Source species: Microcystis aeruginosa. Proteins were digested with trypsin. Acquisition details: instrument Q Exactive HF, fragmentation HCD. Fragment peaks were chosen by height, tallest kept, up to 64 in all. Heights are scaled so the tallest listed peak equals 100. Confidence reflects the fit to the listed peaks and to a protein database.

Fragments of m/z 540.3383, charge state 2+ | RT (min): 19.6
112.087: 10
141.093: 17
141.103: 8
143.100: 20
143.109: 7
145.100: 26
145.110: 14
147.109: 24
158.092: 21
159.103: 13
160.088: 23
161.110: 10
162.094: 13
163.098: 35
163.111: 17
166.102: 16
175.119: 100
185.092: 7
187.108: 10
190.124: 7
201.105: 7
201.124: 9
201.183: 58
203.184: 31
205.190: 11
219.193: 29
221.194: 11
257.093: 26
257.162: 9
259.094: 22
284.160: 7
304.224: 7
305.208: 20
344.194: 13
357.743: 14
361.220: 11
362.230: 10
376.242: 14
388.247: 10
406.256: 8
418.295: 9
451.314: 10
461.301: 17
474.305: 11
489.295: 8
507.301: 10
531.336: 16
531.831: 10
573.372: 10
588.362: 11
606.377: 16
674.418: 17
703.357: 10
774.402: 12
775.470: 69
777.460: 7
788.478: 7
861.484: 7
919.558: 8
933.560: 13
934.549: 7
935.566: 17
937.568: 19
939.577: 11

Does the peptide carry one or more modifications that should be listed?
Yes. Modification list: an iTRAQ 8-plex tag on the N-terminus.

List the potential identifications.
[iTRAQ8plex]-TTVISVR
ID confidence: 99%
Alternative assignments: nothing close

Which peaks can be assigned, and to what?
y1: 175.119
y1-NH3: 158.092
y6: 674.418
b3: 606.377
p-H2O++: 531.336
y3-NH3: 344.194
y4: 474.305
b3-H2O: 588.362
y3: 361.220
immonium R-NH3: 112.087
p-NH3++: 531.831
y5: 573.372
y2-NH3: 257.162
b1: 406.256
b2-H2O: 489.295
b5-H2O: 788.478

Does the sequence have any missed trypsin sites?
Missed cleavages: none.